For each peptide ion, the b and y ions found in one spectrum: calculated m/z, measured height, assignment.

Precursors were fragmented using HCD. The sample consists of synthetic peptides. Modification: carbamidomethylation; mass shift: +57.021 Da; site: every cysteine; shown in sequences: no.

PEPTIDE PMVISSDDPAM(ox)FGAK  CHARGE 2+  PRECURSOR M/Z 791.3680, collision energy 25
147.113	0.151 y1
218.150	0.041 y2
229.101	0.652 b2
275.171	0.164 y3
328.169	1.000 b3
422.240	0.215 y4
441.253	0.312 b4
528.285	0.109 b5
627.787	0.038 y12^2
640.312	0.038 y6
677.321	0.041 y13^2
737.365	0.293 y7
845.371	0.107 b8
852.392	0.122 y8
967.419	0.108 y9
1054.451	0.148 y10
1141.483	0.525 y11
1254.567	0.272 y12
1353.635	0.144 y13
1484.676	0.036 y14

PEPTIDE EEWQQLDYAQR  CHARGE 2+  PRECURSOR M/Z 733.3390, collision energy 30
175.119	0.304 y1
259.092	0.262 b2
303.178	0.162 y2
374.215	0.295 y3
383.198	0.051 y6^2
445.172	0.084 b3
537.278	0.504 y4
573.230	0.064 b4
604.296	0.208 y9^2
652.305	0.747 y5
765.389	0.787 y6
893.448	1.000 y7
1021.506	0.429 y8
1207.585	0.165 y9

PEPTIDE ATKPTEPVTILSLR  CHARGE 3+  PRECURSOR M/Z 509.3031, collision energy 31
173.092	0.088 b2
175.119	0.087 y1
244.663	0.015 y4^2
288.203	0.044 y2
301.205	0.011 y5^2
314.669	0.030 b6^2
351.729	0.017 y6^2
363.195	0.242 b7^2
375.235	0.380 y3
398.240	0.015 b4
412.729	0.021 b8^2
449.790	0.062 y8^2
463.253	0.053 b9^2
488.319	0.861 y4
499.287	0.029 b5
519.795	0.004 b10^2
601.403	0.362 y5
613.361	0.009 y11^2
628.330	0.459 b6
677.409	0.019 y12^2
702.451	1.000 y6
725.383	0.042 b7
801.519	0.066 y7
824.451	0.093 b8
898.572	0.051 y8
925.499	0.057 b9
1027.615	0.004 y9
1038.583	0.018 b10
1225.715	0.004 y11

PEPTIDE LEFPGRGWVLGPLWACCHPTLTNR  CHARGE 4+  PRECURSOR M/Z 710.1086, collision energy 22
175.119	0.031 y1
243.134	0.736 b2
390.202	0.204 b3
390.210	0.204 y3
472.243	0.064 b8^2
472.548	0.024 y11^3
521.777	0.276 b9^2
542.594	0.620 y13^3
561.601	0.500 y14^3
578.319	0.244 b10^2
579.761	0.049 y9^2
599.296	0.259 y15^3
606.830	0.359 b11^2
615.279	0.192 y10^2
632.319	0.039 y16^3
655.356	0.033 b12^2
694.345	0.060 y17^3
700.378	0.053 b6
708.319	0.418 y11^2
711.898	0.075 b13^2
764.861	0.097 y12^2
784.393	0.033 y20^3
804.938	0.067 b14^2
813.387	0.788 y13^2
816.742	0.928 b21^3
816.744	0.928 y21^3
838.453	0.038 y7
841.898	0.850 y14^2
865.767	1.000 y22^3
898.440	0.312 y15^2
908.781	0.099 y23^3
943.478	0.133 b8
947.974	0.053 y16^2
1042.547	0.171 b9
1155.631	0.117 b10
1212.652	0.132 b11

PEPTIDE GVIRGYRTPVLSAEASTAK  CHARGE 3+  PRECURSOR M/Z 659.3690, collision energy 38
147.113	0.547 y1
157.097	0.051 b2
218.150	0.362 y2
270.181	0.024 b3
319.198	0.102 y3
401.738	0.103 b7^2
406.230	0.070 y4
426.282	0.073 b4
452.262	0.038 b8^2
477.267	0.070 y5
500.788	0.009 b9^2
550.322	0.084 b10^2
606.309	0.022 y6
606.864	0.127 b11^2
646.367	0.033 b6
650.380	0.159 b12^2
685.899	0.338 b13^2
750.420	1.000 b14^2
764.378	0.076 y8
775.912	0.016 y15^2
785.939	0.264 b15^2
802.468	0.017 b7
829.455	0.276 b16^2
877.463	0.040 y9
879.979	0.132 b17^2
915.497	0.045 b18^2

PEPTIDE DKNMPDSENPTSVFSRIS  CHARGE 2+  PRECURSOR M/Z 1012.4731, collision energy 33
244.129	0.575 b2
358.172	0.671 b3
462.267	0.182 y4
489.213	0.585 b4
609.336	0.500 y5
701.292	0.141 b6
708.404	0.202 y6
768.370	0.169 y14^2
795.436	0.186 y7
833.891	0.124 y15^2
896.484	0.122 y8
903.410	0.085 b16^2
917.367	0.112 b8
954.960	0.111 y17^2
993.536	1.000 y9
1107.579	0.362 y10
1236.622	0.111 y11
1323.654	0.326 y12
1535.734	0.459 y14

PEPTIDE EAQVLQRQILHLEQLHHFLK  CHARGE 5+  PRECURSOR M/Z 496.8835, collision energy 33
147.113	0.964 y1
260.197	0.378 y2
272.666	0.438 y4^2
341.195	0.200 y5^2
407.265	0.437 y3
413.233	0.073 b7^2
434.575	0.347 y10^3
461.767	0.064 y7^2
472.270	0.088 y11^3
544.324	0.776 y4
582.830	0.611 y9^2
590.346	0.070 b10^2
604.685	0.179 y14^3
647.371	0.342 y15^3
651.359	1.000 y10^2
681.383	0.349 y5
685.065	0.481 y16^3
707.901	0.223 y11^2
718.088	0.151 y17^3
794.467	0.094 y6
1051.568	0.192 y8
1164.652	0.078 y9

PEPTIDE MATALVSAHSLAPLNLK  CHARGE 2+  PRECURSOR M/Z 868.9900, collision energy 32
147.113	0.141 y1
203.085	0.155 b2
260.197	0.171 y2
304.133	0.224 b3
374.240	0.208 y3
375.170	0.295 b4
485.245	0.007 b10^2
487.324	0.041 y4
488.254	0.252 b5
496.798	0.059 y9^2
532.317	0.011 y10^2
541.787	0.008 b11^2
575.833	0.074 y11^2
577.305	0.047 b12^2
584.377	1.000 y5
587.322	0.072 b6
625.367	0.087 y12^2
655.414	0.282 y6
674.354	0.029 b7
681.909	0.076 y13^2
717.427	0.071 y14^2
739.395	0.006 b15^2
745.391	0.027 b8
767.951	0.099 y15^2
768.498	0.122 y7
795.937	0.016 b16^2
803.470	0.032 y16^2
855.530	0.276 y8
882.450	0.099 b9
969.482	0.107 b10
992.589	0.301 y9
1063.626	0.154 y10
1082.566	0.094 b11
1150.658	0.489 y11
1153.603	0.377 b12
1249.726	0.279 y12
1362.810	0.094 y13
1363.740	0.057 b14
1433.848	0.036 y14
1477.783	0.052 b15
1534.895	0.019 y15
1590.867	0.019 b16
1605.932	0.004 y16

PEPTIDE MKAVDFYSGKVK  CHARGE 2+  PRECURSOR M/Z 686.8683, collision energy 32
147.113	0.258 y1
246.181	0.170 y2
260.143	0.494 b2
331.180	0.409 b3
374.276	0.054 y3
428.207	0.029 b7^2
430.248	0.131 b4
431.298	0.119 y4
518.330	0.176 y5
545.275	0.117 b5
557.301	0.033 y10^2
613.816	0.046 b11^2
621.348	0.237 y11^2
681.393	0.176 y6
692.344	0.061 b6
828.461	0.320 y7
855.407	0.030 b7
943.488	0.514 y8
999.460	0.042 b9
1042.557	0.351 y9
1113.594	1.000 y10
1127.555	0.056 b10
1226.624	0.032 b11
1241.689	0.055 y11

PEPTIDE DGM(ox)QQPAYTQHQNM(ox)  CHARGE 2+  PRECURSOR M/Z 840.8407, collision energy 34
166.053	0.050 y1
173.056	0.019 b2
280.096	0.040 y2
320.091	0.403 b3
448.150	0.322 b4
545.214	0.318 y4
553.240	0.046 y9^2
576.208	0.257 b5
673.272	0.064 y5
744.298	0.026 b7
774.320	0.256 y6
907.361	0.035 b8
937.383	0.176 y7
1008.409	0.069 b9
1008.420	0.069 y8
1105.473	1.000 y9

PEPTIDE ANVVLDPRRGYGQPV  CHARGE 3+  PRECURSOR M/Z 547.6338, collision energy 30
118.086	0.013 y1
186.087	0.286 b2
215.139	0.127 y2
285.156	0.100 b3
384.224	0.024 b4
466.757	0.011 y8^2
515.283	1.000 y9^2
572.797	0.010 y10^2
621.341	0.024 b11^2
629.339	0.217 y11^2
678.873	0.391 y12^2
713.881	0.121 b13^2
728.407	0.341 y13^2
785.428	0.053 y14^2